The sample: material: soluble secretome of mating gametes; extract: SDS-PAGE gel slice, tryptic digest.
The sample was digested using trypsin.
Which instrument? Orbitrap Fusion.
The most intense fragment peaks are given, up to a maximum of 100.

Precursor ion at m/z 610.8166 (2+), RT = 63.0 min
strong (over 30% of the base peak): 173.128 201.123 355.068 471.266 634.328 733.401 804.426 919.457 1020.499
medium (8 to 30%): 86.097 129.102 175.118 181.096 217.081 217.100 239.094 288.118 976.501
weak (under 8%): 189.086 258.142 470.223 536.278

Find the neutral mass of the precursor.
1219.619 Da, calculated as (m/z − 1.00728) × 2.

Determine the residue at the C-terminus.
R, that is, arginine.

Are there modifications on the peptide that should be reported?
No, there is none to report.

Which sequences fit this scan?
SLTDAVYPAQR
ID confidence: firm
Alternative assignments: none in contention

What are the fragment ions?
86.097 (imm(L/I)), 173.128 (a2), 175.118 (y1), 189.086 (internal TD-CO), 201.123 (b2), 217.081 (internal TD), 288.118 (internal TDA), 470.223 (b5-H2O), 471.266 (y4), 634.328 (y5), 733.401 (y6), 804.426 (y7), 919.457 (y8), 1020.499 (y9)